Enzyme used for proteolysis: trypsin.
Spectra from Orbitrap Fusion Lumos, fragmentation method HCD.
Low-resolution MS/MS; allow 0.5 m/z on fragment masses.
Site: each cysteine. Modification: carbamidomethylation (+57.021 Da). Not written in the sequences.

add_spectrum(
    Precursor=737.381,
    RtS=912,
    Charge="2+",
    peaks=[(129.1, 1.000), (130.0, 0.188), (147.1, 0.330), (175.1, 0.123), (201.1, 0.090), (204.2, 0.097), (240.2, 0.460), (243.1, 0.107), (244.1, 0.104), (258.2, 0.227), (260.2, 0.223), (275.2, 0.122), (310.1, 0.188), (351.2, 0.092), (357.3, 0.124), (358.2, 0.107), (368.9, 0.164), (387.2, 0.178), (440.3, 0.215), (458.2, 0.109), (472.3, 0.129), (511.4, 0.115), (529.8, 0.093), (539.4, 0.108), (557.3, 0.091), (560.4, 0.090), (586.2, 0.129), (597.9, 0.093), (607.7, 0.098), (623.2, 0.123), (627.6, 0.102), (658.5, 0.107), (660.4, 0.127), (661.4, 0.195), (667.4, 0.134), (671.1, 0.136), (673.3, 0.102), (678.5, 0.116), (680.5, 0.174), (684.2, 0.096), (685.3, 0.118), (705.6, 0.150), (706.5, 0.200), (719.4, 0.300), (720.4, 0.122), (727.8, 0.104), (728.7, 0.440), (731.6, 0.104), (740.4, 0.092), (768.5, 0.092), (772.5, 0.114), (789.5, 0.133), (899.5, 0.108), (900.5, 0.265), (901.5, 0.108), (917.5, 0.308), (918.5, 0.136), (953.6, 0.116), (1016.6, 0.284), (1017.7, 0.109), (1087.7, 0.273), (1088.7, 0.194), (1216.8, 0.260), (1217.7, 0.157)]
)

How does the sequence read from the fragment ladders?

A precursor at m/z 737.381 with charge 2+ means a neutral mass of 1472.747 Da.

y ladder (C-terminus first), start = water + proton (19.018):
y1 147.1: +128.1 = K/Q
y2 260.2: +113.1 = L/I
y? 560.4: +300.2 = possibly H + Y, or N + W
y? 661.4: +101.0 = T
y? 789.5: +128.1 = K/Q
y? 917.5: +128.0 = K/Q
y? 1016.6: +99.1 = V
y? 1087.7: +71.1 = A
y? 1216.8: +129.1 = E
The whole peptide (MH+) lies 257.0 above the last y ion, matching possibly A + W, or C(+57.02) + P, or E + K/Q, or R + T

b series | from N-terminus | start H+ (1.007):
b2 258.2: +257.2 = possibly A + W, or C(+57.02) + P, or E + K/Q, or R + T
b3 387.2: +129.0 = E
b4 458.2: +71.0 = A
b5 557.3: +99.1 = V
b6 685.3: +128.0 = K/Q

These singly charged ions give only part of the sequence: [gap 257.2]EAV(K/Q)(K/Q)T[gap 300.2]L(K/Q). Read L as L or I.

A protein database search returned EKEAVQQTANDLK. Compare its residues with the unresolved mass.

257.2 Da is EK, whose residues add up to 257.138.
300.2 Da is AND, whose residues add up to 300.107.
Calculated mass 1472.747 Da; observed 1472.747 Da.

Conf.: 99%
Ions assigned:
mz,ion
129.1,y1-H2O
147.1,y1
240.2,b2-H2O
258.2,b2
260.2,y2
357.3,y3-H2O
387.2,b3
440.3,b4-H2O
458.2,b4
472.3,y4-NH3
539.4,b5-H2O
557.3,b5
560.4,y5
661.4,y6
667.4,b6-H2O
685.3,b6
728.7,p-H2O(2+)
789.5,y7
899.5,y8-H2O
917.5,y8
918.5,y8 isotope
1016.6,y9
1017.7,y9 isotope
1087.7,y10
1088.7,y10 isotope
1216.8,y11
1217.7,y11 isotope